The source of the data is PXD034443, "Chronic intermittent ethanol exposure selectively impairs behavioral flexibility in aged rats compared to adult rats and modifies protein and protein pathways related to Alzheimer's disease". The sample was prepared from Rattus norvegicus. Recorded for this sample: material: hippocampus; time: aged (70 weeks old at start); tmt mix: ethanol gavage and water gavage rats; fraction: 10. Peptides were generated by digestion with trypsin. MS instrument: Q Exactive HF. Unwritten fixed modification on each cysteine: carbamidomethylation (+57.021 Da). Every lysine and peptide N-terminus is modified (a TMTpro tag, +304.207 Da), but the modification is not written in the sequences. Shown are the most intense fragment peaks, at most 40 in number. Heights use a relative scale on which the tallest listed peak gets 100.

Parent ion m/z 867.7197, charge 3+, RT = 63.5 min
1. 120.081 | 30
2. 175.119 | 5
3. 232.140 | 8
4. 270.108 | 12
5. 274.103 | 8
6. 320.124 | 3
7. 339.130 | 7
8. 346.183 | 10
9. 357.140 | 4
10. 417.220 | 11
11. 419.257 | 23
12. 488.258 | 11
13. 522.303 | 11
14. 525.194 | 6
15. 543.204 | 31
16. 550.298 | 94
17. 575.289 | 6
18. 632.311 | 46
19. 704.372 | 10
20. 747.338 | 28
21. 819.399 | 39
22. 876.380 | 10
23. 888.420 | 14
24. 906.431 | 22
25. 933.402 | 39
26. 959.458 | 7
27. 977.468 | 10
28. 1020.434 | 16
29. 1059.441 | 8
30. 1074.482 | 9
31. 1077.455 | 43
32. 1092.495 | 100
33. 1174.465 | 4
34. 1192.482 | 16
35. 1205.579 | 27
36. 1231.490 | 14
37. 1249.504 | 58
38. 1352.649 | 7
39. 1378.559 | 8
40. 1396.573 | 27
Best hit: NMPGDSADLFGDGSGEDGSAANGR
Confidence: almost certain, 99%
Modifications: only the fixed ones
Formula: C98[13C]7H162N30[15N]2O43S
Precursor error: +0.1 ppm
Organism: Rattus norvegicus
Peak assignments:
1. 120.081 | 30 Imm-F
2. 175.119 | 5 y1+
3. 232.140 | 8 y2+
4. 270.108 | 12 int(PGD)
5. 274.103 | 8 int(DSA)
6. 320.124 | 3 int(FGD)
7. 339.130 | 7 unassigned
8. 346.183 | 10 y3+
9. 357.140 | 4 int(PGDS)
10. 417.220 | 11 y4+
11. 419.257 | 23 b1+
12. 488.258 | 11 y5+
13. 522.303 | 11 a2+
14. 525.194 | 6 unassigned
15. 543.204 | 31 int(PGDSAD)
16. 550.298 | 94 b2+
17. 575.289 | 6 y6+
18. 632.311 | 46 y7+
19. 704.372 | 10 b4+
20. 747.338 | 28 y8+
21. 819.399 | 39 b5+
22. 876.380 | 10 y9+
23. 888.420 | 14 b6-H2O+
24. 906.431 | 22 b6+
25. 933.402 | 39 y10+
26. 959.458 | 7 b7-H2O+
27. 977.468 | 10 b7+
28. 1020.434 | 16 y11+
29. 1059.441 | 8 y12-H2O+
30. 1074.482 | 9 b8-H2O+
31. 1077.455 | 43 y12+
32. 1092.495 | 100 b8+
33. 1174.465 | 4 y13-H2O+
34. 1192.482 | 16 y13+
35. 1205.579 | 27 b9+
36. 1231.490 | 14 y14-H2O+
37. 1249.504 | 58 y14+
38. 1352.649 | 7 b10+
39. 1378.559 | 8 y15-H2O+
40. 1396.573 | 27 y15+